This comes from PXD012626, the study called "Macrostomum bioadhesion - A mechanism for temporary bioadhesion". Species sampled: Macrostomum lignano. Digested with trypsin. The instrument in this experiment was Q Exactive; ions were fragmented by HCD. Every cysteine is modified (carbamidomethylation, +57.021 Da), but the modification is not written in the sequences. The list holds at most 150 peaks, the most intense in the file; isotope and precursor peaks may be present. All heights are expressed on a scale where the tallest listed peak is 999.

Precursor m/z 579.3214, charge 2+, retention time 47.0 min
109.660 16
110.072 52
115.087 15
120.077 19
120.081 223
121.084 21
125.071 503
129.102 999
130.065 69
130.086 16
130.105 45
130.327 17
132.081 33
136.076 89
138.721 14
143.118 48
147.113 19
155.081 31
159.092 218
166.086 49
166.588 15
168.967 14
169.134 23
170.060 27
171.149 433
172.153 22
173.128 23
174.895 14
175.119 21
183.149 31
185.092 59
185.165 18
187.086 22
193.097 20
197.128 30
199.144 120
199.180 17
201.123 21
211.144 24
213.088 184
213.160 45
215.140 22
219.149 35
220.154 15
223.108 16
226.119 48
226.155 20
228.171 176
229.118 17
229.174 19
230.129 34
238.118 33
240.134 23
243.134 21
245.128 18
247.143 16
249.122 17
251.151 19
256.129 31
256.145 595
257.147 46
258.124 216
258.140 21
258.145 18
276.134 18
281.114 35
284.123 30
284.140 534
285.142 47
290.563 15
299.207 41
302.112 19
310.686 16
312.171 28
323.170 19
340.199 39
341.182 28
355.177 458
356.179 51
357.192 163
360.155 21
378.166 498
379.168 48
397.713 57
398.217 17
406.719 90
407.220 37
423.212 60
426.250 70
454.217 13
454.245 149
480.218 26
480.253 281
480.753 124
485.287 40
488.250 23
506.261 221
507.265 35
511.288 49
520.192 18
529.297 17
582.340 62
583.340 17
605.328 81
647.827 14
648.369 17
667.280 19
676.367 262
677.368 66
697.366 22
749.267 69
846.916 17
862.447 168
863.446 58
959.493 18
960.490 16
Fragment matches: 166.086 [y1], 281.114 [y2], 378.166 [y3], 506.261 [y4], 605.328 [y5], 676.367 [y6], 862.447 [y7], 959.493 [y8], 480.253 [y8^2], 199.144 [b2], 360.155 [y3-H2O], 488.250 [y4-H2O], 423.212 [y7-NH3^2], 171.149 [a2], 299.207 [AVK internal], 341.182 [KPD internal], 355.177 [PWA internal], 357.192 [WAV internal], 454.245 [VPWA internal], 485.287 [WAVK internal], 582.340 [PWAVK internal], 120.081 [imm. F], 159.092 [imm. W], 121.084 [imm. F iso1], 172.153 [a2 iso1], 356.179 [PWA internal iso1], 379.168 [y3 iso1], 480.753 [y8^2 iso1], 507.265 [y4 iso1], 583.340 [PWAVK internal iso1], 677.368 [y6 iso1], 863.446 [y7 iso1], 960.490 [y8 iso1]
Candidate peptides:
1. VVPWAVKPDF 0.99
Modified residues: none
Theoretical neutral mass: 1156.6281 Da
Mass error: +0.1 ppm
Intensity explained: 43%
Observed mass: 1156.628 Da
Residues the ladder does not order: none